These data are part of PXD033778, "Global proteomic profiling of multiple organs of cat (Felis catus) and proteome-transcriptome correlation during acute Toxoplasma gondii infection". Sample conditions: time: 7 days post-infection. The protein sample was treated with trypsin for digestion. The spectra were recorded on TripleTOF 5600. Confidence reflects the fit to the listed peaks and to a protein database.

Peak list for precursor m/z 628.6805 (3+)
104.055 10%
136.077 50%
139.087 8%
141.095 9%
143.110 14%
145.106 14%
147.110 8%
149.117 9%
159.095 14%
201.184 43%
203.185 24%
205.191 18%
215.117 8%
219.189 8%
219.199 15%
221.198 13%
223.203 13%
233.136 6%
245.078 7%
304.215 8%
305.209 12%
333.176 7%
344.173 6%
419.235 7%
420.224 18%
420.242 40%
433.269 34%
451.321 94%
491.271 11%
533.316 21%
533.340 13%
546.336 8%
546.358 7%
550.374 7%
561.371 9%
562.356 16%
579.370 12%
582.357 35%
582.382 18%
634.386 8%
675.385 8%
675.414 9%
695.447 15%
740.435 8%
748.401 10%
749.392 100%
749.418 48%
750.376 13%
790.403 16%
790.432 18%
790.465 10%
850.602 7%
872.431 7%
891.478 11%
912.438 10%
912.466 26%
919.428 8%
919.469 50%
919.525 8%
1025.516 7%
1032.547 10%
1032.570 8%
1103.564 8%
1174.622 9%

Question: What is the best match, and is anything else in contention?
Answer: {"(itraq8)-QLEDELAAMQK(itraq8)": "99%"}

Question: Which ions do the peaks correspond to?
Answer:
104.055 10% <M immonium>
136.077 50% <?>
139.087 8% <?>
141.095 9% <?>
143.110 14% <?>
145.106 14% <?>
147.110 8% <?>
149.117 9% <?>
159.095 14% <?>
201.184 43% <?>
203.185 24% <?>
205.191 18% <?>
215.117 8% <?>
219.189 8% <?>
219.199 15% <?>
221.198 13% <?>
223.203 13% <?>
233.136 6% <?>
245.078 7% <?>
304.215 8% <?>
305.209 12% <cleaved tag>
333.176 7% <?>
344.173 6% <?>
419.235 7% <?>
420.224 18% <?>
420.242 40% <?>
433.269 34% <b1>
451.321 94% <y1>
491.271 11% <?>
533.316 21% <?>
533.340 13% <?>
546.336 8% <?>
546.358 7% <b2>
550.374 7% <?>
561.371 9% <?>
562.356 16% <y2-17>
579.370 12% <y2>
582.357 35% <?>
582.382 18% <?>
634.386 8% <?>
675.385 8% <b3>
675.414 9% <?>
695.447 15% <?>
740.435 8% <?>
748.401 10% <?>
749.392 100% <?>
749.418 48% <?>
750.376 13% <?>
790.403 16% <?>
790.432 18% <b4>
790.465 10% <?>
850.602 7% <?>
872.431 7% <?>
891.478 11% <?>
912.438 10% <?>
912.466 26% <?>
919.428 8% <?>
919.469 50% <b5>
919.525 8% <?>
1025.516 7% <?>
1032.547 10% <b6>
1032.570 8% <?>
1103.564 8% <?>
1174.622 9% <b8>